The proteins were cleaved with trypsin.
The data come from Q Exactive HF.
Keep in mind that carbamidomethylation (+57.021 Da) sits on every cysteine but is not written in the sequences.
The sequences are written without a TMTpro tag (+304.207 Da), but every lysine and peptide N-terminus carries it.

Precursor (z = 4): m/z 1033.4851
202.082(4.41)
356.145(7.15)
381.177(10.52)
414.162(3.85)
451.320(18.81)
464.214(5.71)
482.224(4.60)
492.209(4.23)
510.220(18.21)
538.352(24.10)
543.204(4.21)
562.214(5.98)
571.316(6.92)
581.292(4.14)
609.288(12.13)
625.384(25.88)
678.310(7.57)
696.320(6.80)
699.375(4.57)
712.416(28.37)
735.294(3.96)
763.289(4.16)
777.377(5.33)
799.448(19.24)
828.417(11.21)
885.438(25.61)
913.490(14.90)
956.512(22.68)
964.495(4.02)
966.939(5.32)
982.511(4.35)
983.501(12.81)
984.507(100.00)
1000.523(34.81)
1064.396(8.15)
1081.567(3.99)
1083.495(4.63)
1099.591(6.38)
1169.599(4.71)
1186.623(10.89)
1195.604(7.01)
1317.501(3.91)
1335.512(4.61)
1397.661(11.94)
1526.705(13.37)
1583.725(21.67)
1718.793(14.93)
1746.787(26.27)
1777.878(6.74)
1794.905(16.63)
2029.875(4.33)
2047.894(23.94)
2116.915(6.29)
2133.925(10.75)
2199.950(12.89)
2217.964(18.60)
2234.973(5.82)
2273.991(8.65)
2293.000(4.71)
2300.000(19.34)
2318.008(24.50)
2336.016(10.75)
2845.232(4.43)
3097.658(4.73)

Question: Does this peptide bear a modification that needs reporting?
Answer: No modification to report.

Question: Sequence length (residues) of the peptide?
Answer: It has 33 residues.

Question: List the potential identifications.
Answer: {"EHQEGVPNSDEGYWDSTTPGPEEVSVSNSSSSK": "99%"}

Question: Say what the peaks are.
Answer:
202.082 → internal-NS
356.145 → internal-PEE
381.177 → internal-PGPE
414.162 → internal-PNSD
451.320 → y1
510.220 → internal-PGPEE
538.352 → y2
543.204 → internal-PNSDE
571.316 → b2
609.288 → internal-PGPEEV
625.384 → y3
699.375 → b3
712.416 → y4
799.448 → y5
828.417 → b4
885.438 → b5
913.490 → y6
956.512 → a6
966.939 → b14++
982.511 → y7-H2O
983.501 → y7-NH3
984.507 → b6
1000.523 → y7
1081.567 → b7
1099.591 → y8
1169.599 → y9-NH3
1186.623 → y9
1195.604 → b8
1397.661 → b10
1526.705 → b11
1583.725 → b12
1718.793 → a13
1746.787 → b13
1777.878 → y15-NH3
1794.905 → y15
2029.875 → b15-H2O
2047.894 → b15
2116.915 → b16-H2O
2217.964 → b17-H2O

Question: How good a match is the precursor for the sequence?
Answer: The calculated value is m/z 1033.4853, and the resulting error is -0.2 ppm.